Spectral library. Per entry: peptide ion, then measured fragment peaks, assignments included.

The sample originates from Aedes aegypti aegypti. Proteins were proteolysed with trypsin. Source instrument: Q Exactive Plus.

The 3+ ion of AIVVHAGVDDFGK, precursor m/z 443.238
[
110.071: 45 [H immonium]
120.081: 12 [F immonium]
129.102: 19 [y1-H2O]
130.086: 8 [y1-NH3]
136.075: 1
138.066: 4
147.113: 11 [y1]
157.133: 100 [a2]
166.061: 6
171.149: 14 [int(VV-CO)]
181.108: 4 [int(HA-CO)]
185.128: 19 [b2]
185.165: 7 [int(IV-CO)]
186.123: 3 [y2-H2O]
199.144: 3 [int(VV)]
204.134: 21 [y2]
209.103: 17 [int(HA)]
209.140: 4 [int(VH-CO)]
213.160: 3 [int(IV)]
220.108: 3
223.155: 1
237.134: 11 [int(VH)]
265.128: 1
266.124: 1 [int(HAG)]
292.214: 1
308.172: 4 [int(VHA)]
318.191: 3
336.166: 2
336.202: 24 [int(VVH)]
351.202: 24 [y3]
365.192: 2 [int(VHAG)]
379.246: 1
387.150: 1 [int(GVDD)]
407.239: 4 [int(VVHA)]
435.152: 1 [int(DDFG)]
458.187: 1
464.263: 3
466.226: 8 [y4]
473.224: 60 [y9++]
480.221: 4
489.201: 2
522.758: 10 [y10++]
572.292: 9 [y11++]
577.244: 1
581.254: 7 [y5]
595.248: 12
680.314: 2
694.310: 2
714.311: 1
737.345: 25 [y7]
742.315: 3
743.428: 1
790.372: 1 [y8-H2O]
793.376: 7
799.333: 3
808.381: 44 [y8]
817.344: 3
841.381: 1
927.418: 1
945.438: 12 [y9]
1044.529: 1
]
Confidence in the match: 99%

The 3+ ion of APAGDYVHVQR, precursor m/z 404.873
[
101.071: 2 [Q immonium]
102.055: 7
107.049: 2
110.072: 23 [H immonium]
112.087: 4 [R-NH3 immonium]
115.087: 1
119.049: 9
120.081: 8
129.066: 4 [int(AG)]
129.102: 19
130.086: 11
136.076: 100 [Y immonium]
141.091: 2
141.102: 41 [a2]
141.113: 2
147.044: 6
147.113: 14
155.081: 4
169.097: 15 [b2]
173.092: 5
173.129: 1
175.119: 19 [y1]
181.097: 1
187.108: 5
201.086: 2
201.123: 2
209.140: 1 [int(VH-CO)]
216.134: 5
226.118: 3 [int(PAG)]
233.092: 5
234.144: 15
235.120: 1
235.145: 3
237.134: 2 [int(VH)]
244.093: 11 [int(AGD)]
247.107: 1
251.102: 2
270.156: 23 [y4++]
272.172: 5
303.177: 11 [y2]
319.689: 4 [y5++]
328.174: 2
336.119: 6 [int(GDY)]
341.145: 6 [int(PAGD)]
347.229: 8
370.671: 2
376.151: 2
379.161: 9
381.197: 18 [y10+++]
398.123: 1
398.616: 3
401.221: 9 [y6++]
402.246: 23 [y3]
407.156: 6 [int(AGDY)]
442.132: 2
453.642: 1
458.737: 6 [y7++]
462.254: 2
468.251: 8
476.214: 3
478.235: 4 [y8-H2O++]
487.245: 22 [y8++]
497.169: 2
497.664: 5
498.158: 2
504.209: 4 [int(PAGDY)]
506.179: 3
506.665: 1
506.931: 1
508.244: 2
513.269: 4
513.754: 1 [y9-H2O++]
516.762: 1
522.276: 5 [y4-NH3]
522.764: 35 [y9++]
525.270: 10
539.305: 50 [y4]
542.176: 1
553.186: 3
561.694: 3
562.191: 4
570.697: 2
571.290: 1 [y10++]
589.270: 8
615.283: 1
638.373: 15 [y5]
643.285: 4
686.288: 4
703.313: 16
712.345: 1
722.367: 1
742.358: 2
799.372: 1
801.438: 6 [y6]
816.398: 4
870.420: 2
903.434: 2
916.454: 1 [y7]
973.482: 5 [y8]
1044.516: 4 [y9]
]
Confidence in the match: 99%

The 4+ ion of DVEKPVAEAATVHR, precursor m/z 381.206
[
101.072: 6
102.055: 10 [E immonium]
107.050: 6
110.072: 26 [H immonium]
115.087: 3
119.049: 5
120.081: 12
127.087: 12
129.102: 79
130.086: 13
131.118: 8
136.076: 32
141.102: 6
142.086: 13
143.118: 2
147.044: 2
147.113: 23
155.081: 7
156.593: 2 [y2++]
157.133: 51
159.076: 5
169.098: 11
169.133: 35
170.081: 2
171.113: 2
173.092: 12
173.129: 2
175.119: 26 [y1]
183.077: 2
183.112: 2
185.128: 14
187.108: 100 [a2]
187.143: 10
197.128: 14
199.180: 8
201.086: 13
201.123: 9
206.127: 2 [y3++]
209.104: 2
213.087: 2
215.102: 8 [b2]
222.124: 3
225.122: 2
228.169: 2
240.134: 24
242.149: 8
246.181: 34
256.650: 10 [y4++]
258.144: 8
268.165: 8 [int(PVA)]
272.124: 5 [int(AEA)]
292.168: 7 [y5++]
295.151: 6 [y2-NH3]
312.179: 19 [y2]
321.176: 5
327.687: 6 [y6++]
329.182: 2
359.128: 2
364.132: 3
364.233: 8
371.192: 2 [int(VAEA)]
383.204: 7 [y7-H2O++]
397.210: 6 [int(PVAE)]
398.857: 2
411.247: 16 [y3]
413.228: 10
413.721: 5
421.744: 5
426.272: 5
458.261: 11
461.255: 2
464.769: 26
468.251: 5 [y9-H2O++]
470.225: 3
478.776: 13
494.283: 5 [y4-H2O]
507.293: 2
512.293: 31 [y4]
512.363: 2
521.311: 3
525.305: 2
525.789: 3 [y10++]
580.277: 3
581.260: 5
583.331: 20 [y5]
586.356: 2
636.350: 3
654.367: 22 [y6]
680.331: 2
697.382: 3
711.367: 13
715.398: 12
725.383: 2
765.405: 2 [y7-H2O]
783.410: 10 [y7]
825.453: 2
826.430: 3
843.456: 2
854.449: 22 [y8]
953.501: 4
]
Confidence in the match: 99%

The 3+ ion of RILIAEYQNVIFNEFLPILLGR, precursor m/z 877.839
[
101.071: 5 [Q immonium]
102.055: 4 [E immonium]
120.081: 30 [F immonium]
136.076: 28 [Y immonium]
147.113: 2
159.090: 3
175.119: 7 [y1]
181.097: 3
183.149: 6 [int(LP-CO)]
186.123: 6 [int(NV-CO)]
203.179: 3
211.144: 7 [int(LP)]
214.118: 4 [int(NV)]
215.113: 2 [y2-NH3]
216.098: 2 [int(NE-CO)]
219.149: 3
221.190: 10
226.082: 6 [int(NE-H2O)]
226.117: 4
227.175: 3 [int(IL)]
232.140: 19 [y2]
233.164: 5 [int(IF-CO)]
243.109: 8 [int(QN)]
244.092: 10 [int(NE)]
261.159: 4 [int(IF)]
262.118: 11 [int(FN)]
265.118: 2
275.102: 2
292.129: 10 [int(YQ)]
324.228: 6 [int(LPI)]
327.202: 2 [int(NVI)]
334.725: 8 [y6++]
342.175: 2 [int(QNV)]
345.224: 10 [y3]
374.133: 4
375.202: 3 [int(IFN)]
383.275: 5 [b3]
389.141: 3
391.160: 18 [int(FNE)]
406.171: 6 [int(YQN)]
430.255: 7 [b7++]
437.311: 2 [int(LPIL)]
438.768: 2
458.308: 12 [y4]
493.207: 4
494.283: 6 [b8++]
496.360: 17 [b4]
504.244: 6 [int(IFNE)]
521.203: 2
538.229: 3 [int(FNEF)]
542.794: 4 [b9-NH3++]
551.306: 27 [b9++]
567.397: 12 [b5]
571.316: 2
571.399: 3
578.331: 2
586.842: 4
592.332: 2 [b10-NH3++]
600.839: 35 [b10++]
606.275: 2
614.269: 2
634.284: 3
651.311: 2
651.419: 4 [y6-NH3]
657.382: 3 [b11++]
668.444: 100 [y6]
696.439: 45 [b6]
708.383: 3
727.363: 2
781.528: 30 [y7]
828.409: 3
831.513: 2 [a7]
846.453: 2
852.458: 14 [b14++]
859.503: 19 [b7]
899.447: 2
928.596: 42 [y8]
959.567: 2 [a8]
987.560: 21 [b8]
1015.553: 2
1039.631: 4 [y9-H2O]
1057.638: 18 [y9]
1073.602: 3 [a9]
1084.584: 2 [b9-NH3]
1101.604: 37 [b9]
1154.658: 4 [y10-NH3]
1171.682: 31 [y10]
1172.681: 34 [a10]
1182.652: 3 [b10-H2O]
1183.651: 4 [b10-NH3]
1200.672: 33 [b10]
1285.761: 10 [a11]
1301.726: 8 [y11-NH3]
1313.757: 24 [b11]
1318.751: 44 [y11]
1320.586: 5
1329.716: 4
1414.814: 5 [y12-NH3]
1431.836: 21 [y12]
1460.823: 6 [b12]
]
Confidence in the match: 99%